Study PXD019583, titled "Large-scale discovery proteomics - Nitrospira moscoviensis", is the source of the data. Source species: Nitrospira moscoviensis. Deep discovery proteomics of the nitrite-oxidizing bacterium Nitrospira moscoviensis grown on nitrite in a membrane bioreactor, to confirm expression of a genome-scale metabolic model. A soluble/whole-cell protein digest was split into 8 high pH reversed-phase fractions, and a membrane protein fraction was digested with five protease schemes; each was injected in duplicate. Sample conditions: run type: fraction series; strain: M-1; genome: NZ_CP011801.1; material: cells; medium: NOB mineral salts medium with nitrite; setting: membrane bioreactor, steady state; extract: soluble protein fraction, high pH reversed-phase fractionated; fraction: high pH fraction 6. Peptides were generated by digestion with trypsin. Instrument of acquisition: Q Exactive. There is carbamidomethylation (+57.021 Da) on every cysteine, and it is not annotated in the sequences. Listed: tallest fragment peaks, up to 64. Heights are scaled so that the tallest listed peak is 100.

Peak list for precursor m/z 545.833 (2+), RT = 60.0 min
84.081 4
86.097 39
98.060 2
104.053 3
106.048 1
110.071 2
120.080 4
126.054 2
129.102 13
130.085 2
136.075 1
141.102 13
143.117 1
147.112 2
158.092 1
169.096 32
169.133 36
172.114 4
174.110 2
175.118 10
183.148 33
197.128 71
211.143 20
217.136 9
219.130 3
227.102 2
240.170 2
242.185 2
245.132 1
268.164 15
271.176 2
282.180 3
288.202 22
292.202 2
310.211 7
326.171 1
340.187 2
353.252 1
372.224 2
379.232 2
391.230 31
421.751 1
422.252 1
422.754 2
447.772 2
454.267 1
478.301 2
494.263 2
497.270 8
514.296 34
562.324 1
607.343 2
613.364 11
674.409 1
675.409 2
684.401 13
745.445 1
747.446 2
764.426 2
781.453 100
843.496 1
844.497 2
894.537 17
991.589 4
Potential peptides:
1. VPLPAVPEIR 0.99
Mods: none
Share of listed intensity explained: 87%
Bonds covered: 8 of 9
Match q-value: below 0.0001
Protein match: Nicotinate-nucleotide--dimethylbenzimidazole phosphoribosyltransferase (cobT, A0A0K2GBR3)
Taxon: Nitrospira moscoviensis
Measured neutral mass: 1089.651 Da
Order taken from the database: P7-E8
Ion assignments: 175.118 y1 | 288.202 y2 | 514.296 y4 | 613.364 y5 | 684.401 y6 | 781.453 y7 | 391.230 y7²⁺ | 894.537 y8 | 447.772 y8²⁺ | 991.589 y9 | 197.128 b2 | 310.211 b3 | 478.301 b5 | 158.092 y1-NH3 | 271.176 y2-NH3 | 497.270 y4-NH3 | 764.426 y7-NH3 | 292.202 b3-H2O | 169.133 a2 | 141.102 int. PA-CO | 169.096 int. PA | 183.148 int. PL-CO | 211.143 int. PL | 227.102 int. PE | 268.164 int. PAV | 282.180 int. LPA | 326.171 int. VPE | 340.187 int. PEI | 379.232 int. PLPA | 607.343 int. PAVPEI | 86.097 imm. L/I